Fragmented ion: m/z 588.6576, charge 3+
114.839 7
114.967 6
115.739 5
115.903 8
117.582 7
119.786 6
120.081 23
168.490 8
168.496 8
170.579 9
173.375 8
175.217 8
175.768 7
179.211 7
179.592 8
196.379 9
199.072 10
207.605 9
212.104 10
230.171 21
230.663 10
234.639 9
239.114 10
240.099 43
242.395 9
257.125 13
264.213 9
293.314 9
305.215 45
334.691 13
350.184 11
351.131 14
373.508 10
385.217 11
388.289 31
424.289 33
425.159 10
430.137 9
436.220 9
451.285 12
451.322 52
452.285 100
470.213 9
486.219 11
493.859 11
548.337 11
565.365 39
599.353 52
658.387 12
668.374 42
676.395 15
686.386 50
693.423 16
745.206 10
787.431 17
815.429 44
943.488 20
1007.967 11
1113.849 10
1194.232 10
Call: [+304.2071]-FFSEQQQNK[+304.2071] [99%]
Modifications: a TMTpro tag on the N-terminus and a TMTpro tag on K9
Elemental formula: C67[13C]14H124N16[15N]4O23
Mass error: +0.6 ppm
Bond coverage: 8 of 8
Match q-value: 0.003
Protein match: Protein PRRC2C (Prrc2c, Q3TLH4)
Residues: 2776-2784
Measured neutral mass: 1762.951 Da
Fragment annotation:
| m/z | ion |
|---|---|
| 451.322 | y1 |
| 565.365 | y2 |
| 693.423 | y3 |
| 452.285 | b1 |
| 599.353 | b2 |
| 686.386 | b3 |
| 815.429 | b4 |
| 943.488 | b5 |
| 548.337 | y2-NH3 |
| 676.395 | y3-NH3 |
| 668.374 | b3-H2O |
| 424.289 | a1 |
| 658.387 | a3 |
| 787.431 | a4 |
| 257.125 | int QQ |
| 120.081 | imm(F) |
| 305.215 | cleaved tag |

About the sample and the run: The sample originates from Mus musculus. Sample conditions: strain: Ts65Dn x B6C3F1 offspring; material: cerebral cortex synaptic fraction; extract: Triton-insoluble synaptic fraction. Enzyme used for proteolysis: trypsin. Measured on Orbitrap Fusion.